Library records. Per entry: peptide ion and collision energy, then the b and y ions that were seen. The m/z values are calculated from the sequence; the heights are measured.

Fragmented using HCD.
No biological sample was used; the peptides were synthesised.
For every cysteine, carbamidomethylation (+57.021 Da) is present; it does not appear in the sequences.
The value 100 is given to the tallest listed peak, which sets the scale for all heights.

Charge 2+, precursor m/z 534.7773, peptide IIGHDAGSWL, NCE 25
132.102 100 y(1)
227.175 23 b(2)
284.197 1 b(3)
318.181 54 y(2)
332.674 1 b(7)++
376.190 2 b(8)++
405.213 3 y(3)
421.256 5 b(4)
421.693 1 y(8)++
462.235 2 y(4)
469.230 65 b(9)++
478.235 4 y(9)++
533.272 1 y(5)
536.283 6 b(5)
607.320 10 b(6)
648.299 1 y(6)
664.341 19 b(7)
751.373 96 b(8)
785.358 1 y(7)
842.379 33 y(8)
937.453 61 b(9)
955.463 9 y(9)

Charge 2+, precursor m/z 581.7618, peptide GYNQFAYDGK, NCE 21
147.113 4 y(1)
204.134 28 y(2)
221.092 46 b(2)
319.161 34 y(3)
335.135 21 b(3)
414.698 2 y(7)++
463.194 40 b(4)
471.719 96 y(8)++
482.225 43 y(4)
553.251 79 y(9)++
553.262 79 y(5)
610.262 20 b(5)
681.299 12 b(6)
700.330 100 y(6)
828.389 43 y(7)
844.362 9 b(7)
942.432 84 y(8)
959.389 6 b(8)
1016.411 1 b(9)

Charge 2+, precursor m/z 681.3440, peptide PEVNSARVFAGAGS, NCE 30
106.050 6 y(1)
163.071 21 y(2)
227.103 100 b(2)
234.108 4 y(3)
291.130 8 y(4)
326.171 24 b(3)
362.167 8 y(5)
377.696 5 b(7)++
427.230 8 b(8)++
440.214 8 b(4)
500.764 10 b(9)++
509.235 5 y(6)
527.246 3 b(5)
536.283 15 b(10)++
564.793 29 b(11)++
568.296 1 y(12)++
598.283 1 b(6)
600.312 17 b(12)++
608.304 1 y(7)
628.823 10 b(13)++
754.384 5 b(7)
764.405 5 y(8)
835.442 8 y(9)
853.453 7 b(8)
922.474 13 y(10)
1000.521 10 b(9)
1036.517 31 y(11)
1071.558 11 b(10)
1128.580 9 b(11)
1135.585 38 y(12)
1199.617 6 b(12)
1256.638 1 b(13)
1264.628 12 y(13)

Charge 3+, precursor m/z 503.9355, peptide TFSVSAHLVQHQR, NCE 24
175.119 1 y(1)
220.622 1 y(3)++
249.123 12 b(2)
303.178 1 y(2)
334.185 1 y(5)++
336.155 2 b(3)
365.680 1 b(7)++
390.727 1 y(6)++
422.222 1 b(8)++
435.224 1 b(4)
440.236 1 y(3)
459.257 2 y(7)++
471.756 1 b(9)++
494.775 2 y(8)++
522.256 1 b(5)
538.291 11 y(9)++
568.295 2 y(4)
587.826 9 y(10)++
604.315 1 b(11)++
631.342 100 y(11)++
667.363 2 y(5)
704.876 6 y(12)++
730.352 1 b(7)
780.448 1 y(6)
843.436 1 b(8)
917.506 1 y(7)
942.504 1 b(9)
988.544 1 y(8)
1075.576 1 y(9)

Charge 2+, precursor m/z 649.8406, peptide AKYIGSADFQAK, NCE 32
147.113 14 y(1)
200.139 68 b(2)
218.150 10 y(2)
346.208 8 y(3)
363.203 49 b(3)
476.287 15 b(4)
493.277 19 y(4)
533.308 2 b(5)
541.269 2 b(10)++
550.275 2 y(10)++
608.304 12 y(5)
614.322 15 y(11)++
679.341 9 y(6)
766.373 15 y(7)
806.404 7 b(8)
823.394 100 y(8)
936.479 53 y(9)
1081.531 5 b(10)
1099.542 64 y(10)
1152.568 2 b(11)

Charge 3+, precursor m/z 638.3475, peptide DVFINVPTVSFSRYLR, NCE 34
175.119 24 y(1)
215.103 34 b(2)
288.203 3 y(2)
362.171 23 b(3)
451.266 2 y(3)
475.255 3 b(4)
514.288 1 y(8)++
564.812 2 y(9)++
589.298 1 b(5)
613.338 95 y(10)++
662.872 27 y(11)++
719.894 100 y(12)++
776.436 51 y(13)++
841.468 3 y(6)
849.970 45 y(14)++
1225.669 3 y(10)

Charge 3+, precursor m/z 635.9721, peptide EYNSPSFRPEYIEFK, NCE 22
147.113 1 y(1)
293.113 5 b(2)
294.181 7 y(2)
407.156 2 b(3)
423.224 1 y(3)
463.237 2 y(7)++
494.188 2 b(4)
536.308 1 y(4)
541.287 6 y(8)++
614.822 7 y(9)++
658.338 11 y(10)++
699.371 1 y(5)
706.864 100 y(11)++
742.346 1 b(12)++
750.380 27 y(12)++
807.402 30 y(13)++
828.414 1 y(6)
888.933 1 y(14)++
925.467 3 y(7)

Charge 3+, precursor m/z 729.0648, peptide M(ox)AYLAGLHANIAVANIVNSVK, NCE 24
147.113 6 y(1)
219.080 58 b(2)
246.181 1 y(2)
333.213 7 y(3)
382.143 60 b(3)
387.229 2 y(7)++
422.748 1 y(8)++
437.218 4 b(8)++
447.256 10 y(4)
472.282 5 y(9)++
472.737 3 b(9)++
495.227 16 b(4)
507.801 1 y(10)++
529.758 29 b(10)++
546.325 25 y(5)
566.264 12 b(5)
586.300 38 b(11)++
621.819 48 b(12)++
623.286 2 b(6)
659.409 10 y(6)
671.353 22 b(13)++
706.871 12 b(14)++
725.412 11 y(14)++
736.370 3 b(7)
763.893 8 b(15)++
773.452 38 y(7)
781.954 4 y(15)++
810.465 34 y(16)++
820.435 10 b(16)++
844.489 56 y(8)
845.984 71 y(17)++
869.969 2 b(17)++
873.429 5 b(8)
902.526 98 y(18)++
926.991 2 b(18)++
943.557 45 y(9)
944.466 2 b(9)
984.057 100 y(19)++
1014.594 37 y(10)
1019.576 18 y(20)++
1058.509 6 b(10)
1127.678 5 y(11)
1171.593 4 b(11)
1241.721 7 y(12)
1242.630 7 b(12)
1312.758 6 y(13)
1341.698 2 b(13)
1412.735 2 b(14)
1449.817 2 y(14)

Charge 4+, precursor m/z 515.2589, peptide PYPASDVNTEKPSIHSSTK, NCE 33
147.113 13 y(1)
248.160 6 y(2)
261.123 43 b(2)
280.145 4 y(5)++
335.193 6 y(3)
380.203 1 y(7)++
405.551 2 y(11)+++
422.225 16 y(4)
428.730 25 y(8)++
492.777 13 y(9)++
543.941 5 y(15)+++
546.270 2 b(15)+++
557.299 5 y(10)++
559.283 13 y(5)
567.620 3 y(16)+++
599.971 100 y(17)+++
607.822 12 y(11)++
631.272 12 b(6)
654.325 4 y(18)+++
664.844 18 y(12)++
672.367 4 y(6)
714.378 9 y(13)++
730.341 3 b(7)
759.400 6 y(7)
771.892 7 y(14)++
815.408 41 y(15)++
850.926 36 y(16)++
856.452 61 y(8)
899.453 3 y(17)++
984.547 6 y(9)
1113.590 2 y(10)
1214.638 3 y(11)

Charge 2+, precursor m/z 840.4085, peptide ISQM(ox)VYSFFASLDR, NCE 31
175.119 16 y(1)
201.123 3 b(2)
290.146 6 y(2)
329.182 9 b(3)
403.230 7 y(3)
476.217 23 b(4)
490.262 18 y(4)
561.299 20 y(5)
575.286 8 b(5)
676.321 2 y(11)++
708.367 24 y(6)
738.349 2 b(6)
740.350 3 y(12)++
855.436 25 y(7)
942.468 71 y(8)
1105.531 100 y(9)
1204.600 43 y(10)
1351.635 17 y(11)
1479.694 2 y(12)

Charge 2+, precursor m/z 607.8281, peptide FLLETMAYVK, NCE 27
147.113 4 y(1)
246.181 3 y(2)
261.160 49 b(2)
374.244 6 b(3)
409.245 4 y(3)
477.752 4 y(8)++
480.282 3 y(4)
503.286 2 b(4)
534.294 2 y(9)++
611.322 6 y(5)
712.370 25 y(6)
806.412 1 b(7)
841.412 40 y(7)
954.496 100 y(8)
1067.581 8 y(9)

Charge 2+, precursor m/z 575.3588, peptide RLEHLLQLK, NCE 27
147.113 48 y(1)
260.197 37 y(2)
270.192 3 b(2)
325.193 5 b(5)++
381.735 9 b(6)++
388.255 14 y(3)
399.235 9 b(3)
445.764 100 b(7)++
501.340 11 y(4)
502.306 33 b(8)++
536.294 14 b(4)
614.424 3 y(5)
649.378 16 b(5)
751.482 4 y(6)
762.462 34 b(6)
890.521 40 b(7)
1003.605 26 b(8)